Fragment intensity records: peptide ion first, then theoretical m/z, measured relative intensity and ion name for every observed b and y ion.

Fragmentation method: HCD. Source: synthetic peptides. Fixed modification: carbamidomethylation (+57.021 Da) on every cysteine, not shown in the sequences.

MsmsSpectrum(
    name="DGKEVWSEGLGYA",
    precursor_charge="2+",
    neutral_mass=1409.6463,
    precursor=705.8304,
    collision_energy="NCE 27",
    ions=[(173.056,2,"b2"),(253.118,100,"y2"),(301.151,14,"b3"),(310.140,42,"y3"),(358.174,1,"b6 2+"),(423.224,10,"y4"),(430.193,33,"b4"),(480.245,19,"y5"),(494.722,15,"b9 2+"),(529.262,98,"b5"),(551.264,5,"b10 2+"),(579.775,25,"b11 2+"),(609.288,11,"y6"),(661.307,5,"b12 2+"),(696.320,24,"y7"),(715.341,65,"b6"),(802.373,15,"b7"),(882.399,22,"y8"),(931.416,16,"b8"),(988.437,29,"b9"),(1101.521,32,"b10"),(1158.543,73,"b11")]
)

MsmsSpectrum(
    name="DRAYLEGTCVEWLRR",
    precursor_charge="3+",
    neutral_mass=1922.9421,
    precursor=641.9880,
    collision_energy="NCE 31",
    ions=[(175.119,100,"y1"),(315.695,75,"y4 2+"),(588.801,75,"y9 2+"),(653.322,25,"y10 2+"),(709.864,25,"y11 2+"),(748.362,25,"b6"),(791.396,25,"y12 2+"),(826.914,50,"y13 2+"),(875.422,25,"b14 2+")]
)

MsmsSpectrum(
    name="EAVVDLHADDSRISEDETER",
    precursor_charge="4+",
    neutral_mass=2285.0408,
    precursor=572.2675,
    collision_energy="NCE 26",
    ions=[(175.119,2,"y1"),(201.087,4,"b2"),(405.209,2,"y3"),(534.252,2,"y4"),(553.912,16,"y14 3+"),(591.606,27,"y15 3+"),(611.289,24,"y10 2+"),(629.949,99,"y16 3+"),(662.971,100,"y17 3+"),(668.802,3,"y11 2+"),(695.994,29,"y18 3+"),(719.673,3,"y19 3+"),(726.316,3,"y12 2+"),(761.834,17,"y13 2+"),(830.364,6,"y14 2+"),(944.419,7,"y16 2+")]
)

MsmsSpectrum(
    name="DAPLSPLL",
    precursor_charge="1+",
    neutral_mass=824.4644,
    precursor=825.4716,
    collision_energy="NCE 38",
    ions=[(132.102,3,"y1"),(187.071,12,"b2"),(245.186,62,"y2"),(284.124,82,"b3"),(342.239,100,"y3"),(397.208,14,"b4"),(429.271,23,"y4"),(484.240,6,"b5"),(581.293,1,"b6"),(639.408,4,"y6")]
)

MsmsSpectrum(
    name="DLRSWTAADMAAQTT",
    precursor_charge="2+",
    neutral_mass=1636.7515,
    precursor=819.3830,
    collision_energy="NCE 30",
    ions=[(120.066,13,"y1"),(221.113,37,"y2"),(229.118,2,"b2"),(349.172,13,"y3"),(385.219,9,"b3"),(415.711,5,"b7 2+"),(420.209,2,"y4"),(451.230,6,"b8 2+"),(472.251,4,"b4"),(491.246,2,"y5"),(508.743,59,"b9 2+"),(574.264,28,"b10 2+"),(609.782,25,"b11 2+"),(622.286,2,"y6"),(645.301,5,"b12 2+"),(658.331,13,"b5"),(759.378,15,"b6"),(759.854,9,"b14 2+"),(830.416,19,"b7"),(901.453,28,"b8"),(1016.480,100,"b9"),(1147.520,36,"b10"),(1218.557,56,"b11"),(1289.594,67,"b12"),(1417.653,29,"b13")]
)

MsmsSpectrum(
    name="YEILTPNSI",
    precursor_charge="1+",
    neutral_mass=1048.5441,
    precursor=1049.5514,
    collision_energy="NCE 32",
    ions=[(219.134,3,"y2"),(293.113,54,"b2"),(333.177,10,"y3"),(406.197,34,"b3"),(430.230,100,"y4"),(519.281,6,"b4"),(531.277,26,"y5"),(620.329,7,"b5")]
)

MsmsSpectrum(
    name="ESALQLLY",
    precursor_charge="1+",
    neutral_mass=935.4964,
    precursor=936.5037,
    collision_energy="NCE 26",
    ions=[(182.081,2,"y1"),(217.082,2,"b2"),(288.119,14,"b3"),(295.165,5,"y2"),(401.203,15,"b4"),(408.249,2,"y3"),(529.262,39,"b5"),(536.308,13,"y4"),(642.346,100,"b6"),(649.392,2,"y5"),(755.430,62,"b7")]
)

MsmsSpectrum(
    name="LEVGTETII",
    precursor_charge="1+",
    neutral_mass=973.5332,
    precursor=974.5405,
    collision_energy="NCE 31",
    ions=[(243.134,100,"b2"),(245.186,6,"y2"),(342.202,24,"b3"),(399.224,23,"b4"),(500.271,25,"b5"),(629.314,13,"b6"),(730.362,33,"b7"),(732.414,10,"y7"),(843.446,9,"b8")]
)